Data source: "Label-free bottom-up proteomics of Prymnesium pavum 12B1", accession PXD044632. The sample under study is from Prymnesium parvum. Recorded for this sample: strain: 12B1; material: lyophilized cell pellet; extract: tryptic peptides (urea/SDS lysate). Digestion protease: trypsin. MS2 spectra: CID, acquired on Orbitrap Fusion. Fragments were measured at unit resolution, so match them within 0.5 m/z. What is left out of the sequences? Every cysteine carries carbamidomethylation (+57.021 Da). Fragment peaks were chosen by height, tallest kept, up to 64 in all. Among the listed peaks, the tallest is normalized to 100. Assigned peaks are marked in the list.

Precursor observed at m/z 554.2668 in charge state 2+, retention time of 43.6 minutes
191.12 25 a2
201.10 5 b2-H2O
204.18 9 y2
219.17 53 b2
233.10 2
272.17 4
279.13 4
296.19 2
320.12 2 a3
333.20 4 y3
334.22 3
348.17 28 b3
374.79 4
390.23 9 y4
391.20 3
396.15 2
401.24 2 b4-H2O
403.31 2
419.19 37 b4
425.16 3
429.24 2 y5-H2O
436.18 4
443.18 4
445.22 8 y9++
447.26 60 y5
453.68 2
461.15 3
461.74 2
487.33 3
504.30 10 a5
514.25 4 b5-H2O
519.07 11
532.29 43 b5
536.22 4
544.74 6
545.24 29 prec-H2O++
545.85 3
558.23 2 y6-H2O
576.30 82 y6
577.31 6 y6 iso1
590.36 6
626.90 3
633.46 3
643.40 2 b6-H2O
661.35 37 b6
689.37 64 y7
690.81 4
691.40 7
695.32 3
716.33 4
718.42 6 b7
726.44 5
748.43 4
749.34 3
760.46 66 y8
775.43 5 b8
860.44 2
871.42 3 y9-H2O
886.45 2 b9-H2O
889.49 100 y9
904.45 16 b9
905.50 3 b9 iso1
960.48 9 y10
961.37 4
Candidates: {"FAEALEGGEGK": "99%"}
Mods: none
Formula: C48H74N12O18
Theoretical neutral mass: 1106.5244 Da
Mass error: -4.8 ppm
Intensity explained: 86%
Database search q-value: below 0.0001
Protein: HTH La-type RNA-binding domain-containing protein (AB1Y20_000339, A0AB34K7Y3)
Protein positions: 277-287
Taxon: Prymnesium parvum
Observed mass: 1106.519 Da
Order not shown by the fragments: G10-K11